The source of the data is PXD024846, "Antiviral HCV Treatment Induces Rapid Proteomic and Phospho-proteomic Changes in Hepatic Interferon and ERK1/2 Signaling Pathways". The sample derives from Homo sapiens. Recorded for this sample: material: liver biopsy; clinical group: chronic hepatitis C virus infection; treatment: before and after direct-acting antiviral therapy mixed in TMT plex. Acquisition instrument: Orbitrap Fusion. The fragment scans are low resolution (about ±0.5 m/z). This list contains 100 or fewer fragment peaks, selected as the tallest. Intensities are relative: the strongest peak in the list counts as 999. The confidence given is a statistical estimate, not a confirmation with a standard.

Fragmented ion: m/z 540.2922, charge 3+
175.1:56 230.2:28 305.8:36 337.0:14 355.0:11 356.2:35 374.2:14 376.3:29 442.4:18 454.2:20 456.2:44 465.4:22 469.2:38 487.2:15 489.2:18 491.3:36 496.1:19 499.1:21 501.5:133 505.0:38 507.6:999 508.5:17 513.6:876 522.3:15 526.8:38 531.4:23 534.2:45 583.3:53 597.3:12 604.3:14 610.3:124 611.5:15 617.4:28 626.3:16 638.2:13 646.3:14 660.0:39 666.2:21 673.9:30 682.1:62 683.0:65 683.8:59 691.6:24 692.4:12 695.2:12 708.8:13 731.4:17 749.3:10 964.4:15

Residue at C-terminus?
That is arginine (R).

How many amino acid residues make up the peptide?
13 residues long.

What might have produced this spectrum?
(+229.16)-GS(+79.97)LAGGTRPPQLR
Posterior probability: 0.99

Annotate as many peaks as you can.
175.1 -> y1, 305.8 -> y5^2+, 356.2 -> b2-98, 454.2 -> b2, 456.2 -> b8-98^2+, 469.2 -> b3-98, 491.3 -> y9^2+, 505.0 -> b9-98^2+, 507.6 -> p-98^3+, 513.6 -> y4, 526.8 -> y10^2+, 583.3 -> y11^2+, 610.3 -> y5, 611.5 -> y5 isotope, 617.4 -> b11-98^2+, 673.9 -> b12-98^2+

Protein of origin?
G-protein coupled receptor 39 (GPR39, O43194), residues 255 to 267.